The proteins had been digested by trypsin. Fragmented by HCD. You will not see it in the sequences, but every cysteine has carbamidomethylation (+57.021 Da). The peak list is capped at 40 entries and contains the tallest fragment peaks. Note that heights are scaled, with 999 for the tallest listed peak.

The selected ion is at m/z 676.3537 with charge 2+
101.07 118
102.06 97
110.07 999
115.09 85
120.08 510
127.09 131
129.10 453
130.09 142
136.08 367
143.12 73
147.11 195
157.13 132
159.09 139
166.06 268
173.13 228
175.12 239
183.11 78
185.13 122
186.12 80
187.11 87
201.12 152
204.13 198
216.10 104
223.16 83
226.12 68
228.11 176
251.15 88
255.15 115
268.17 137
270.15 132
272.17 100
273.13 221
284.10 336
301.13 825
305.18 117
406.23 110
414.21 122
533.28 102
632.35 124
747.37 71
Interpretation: YHLGLTNFTTGK
Assignment confidence: 0.99
Error: -0.3 ppm
Backbone bonds with an ion: 6 of 11
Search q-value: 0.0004
Fragment ions:
110.07: imm. H
120.08: imm. F
129.10: y(1)-H2O
130.09: y(1)-NH3
136.08: imm. Y
147.11: y(1)
186.12: y(2)-H2O
187.11: y(2)-NH3
204.13: y(2)
216.10: int(TN)
223.16: int(HL-CO)
251.15: int(HL)
273.13: a(2)
301.13: b(2)
305.18: y(3)
406.23: y(4)
414.21: b(3)